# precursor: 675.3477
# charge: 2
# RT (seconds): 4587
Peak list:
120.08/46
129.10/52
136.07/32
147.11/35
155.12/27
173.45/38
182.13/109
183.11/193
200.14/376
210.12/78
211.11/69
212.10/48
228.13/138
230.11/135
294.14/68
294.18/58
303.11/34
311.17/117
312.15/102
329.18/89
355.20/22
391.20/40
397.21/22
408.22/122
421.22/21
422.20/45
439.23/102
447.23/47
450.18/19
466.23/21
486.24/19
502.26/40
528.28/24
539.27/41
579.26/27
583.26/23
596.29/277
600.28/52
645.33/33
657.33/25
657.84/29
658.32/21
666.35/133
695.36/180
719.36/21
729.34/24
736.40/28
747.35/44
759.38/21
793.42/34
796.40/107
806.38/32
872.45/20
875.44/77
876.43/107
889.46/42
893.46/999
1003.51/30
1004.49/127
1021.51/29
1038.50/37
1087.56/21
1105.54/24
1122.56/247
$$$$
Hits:
  QVTQPTVGMNFK, probability 0.99
Modifications: none
Cleavages seen: 10 of 11
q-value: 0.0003
Source protein: Small ribosomal subunit protein eS17 (RPS17, P08708)
Protein positions: 118-129
Precursor neutral mass: 1348.681 Da
Specificity: one end was not made by the enzyme
Assignments:
893.46  y8
200.14  a2
596.29  y5
1122.56  y10
695.36  y6
228.13  b2
230.11  int TQ
666.35  prec-H2O 2+
1004.49  y9-NH3
408.22  y3
311.17  b3-H2O
876.43  y8-NH3
796.40  y7
312.15  b3-NH3
439.23  b4-H2O
329.18  b3
210.12  b2-H2O
875.44  y8-H2O
211.11  b2-NH3
294.18  y2
600.28  int PTVGMN
129.10  y1-H2O
212.10  int TQ-H2O
447.23  y8 2+
120.08  imm. F
539.27  y4
391.20  y3-NH3
502.26  y9-H2O 2+
1038.50  b10-H2O
147.11  y1
793.42  b8-H2O
303.11  int GMN
1021.51  y9
736.40  b7-H2O
579.26  y5-NH3
1105.54  y10-NH3
355.20  int PTVG
450.18  int GMNF
486.24  int PTVGM

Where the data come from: In terms of species, the sample is from Homo sapiens. Protein digestion was performed with trypsin. Acquired on Orbitrap Fusion with HCD.